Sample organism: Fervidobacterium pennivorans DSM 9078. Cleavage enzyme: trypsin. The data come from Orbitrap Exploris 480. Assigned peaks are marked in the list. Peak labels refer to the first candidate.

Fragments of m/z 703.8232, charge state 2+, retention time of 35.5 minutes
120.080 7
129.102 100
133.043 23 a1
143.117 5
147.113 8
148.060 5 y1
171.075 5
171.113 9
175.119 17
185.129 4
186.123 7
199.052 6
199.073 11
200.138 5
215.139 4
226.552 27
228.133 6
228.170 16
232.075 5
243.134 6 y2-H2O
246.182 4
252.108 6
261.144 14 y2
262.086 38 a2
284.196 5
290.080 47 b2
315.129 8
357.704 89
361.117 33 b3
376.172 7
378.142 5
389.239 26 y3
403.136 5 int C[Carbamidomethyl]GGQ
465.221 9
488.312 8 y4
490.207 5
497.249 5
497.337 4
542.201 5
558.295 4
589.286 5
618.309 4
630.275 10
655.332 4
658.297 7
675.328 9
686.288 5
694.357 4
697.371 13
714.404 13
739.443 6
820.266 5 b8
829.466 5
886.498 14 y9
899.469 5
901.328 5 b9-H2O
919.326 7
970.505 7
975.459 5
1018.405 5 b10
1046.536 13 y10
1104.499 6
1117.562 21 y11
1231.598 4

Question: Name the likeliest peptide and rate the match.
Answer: C[Carbamidomethyl]EAC[Carbamidomethyl]GGQGVVKIE [99%]

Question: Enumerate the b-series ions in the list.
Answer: b2, b3, b8 and b10.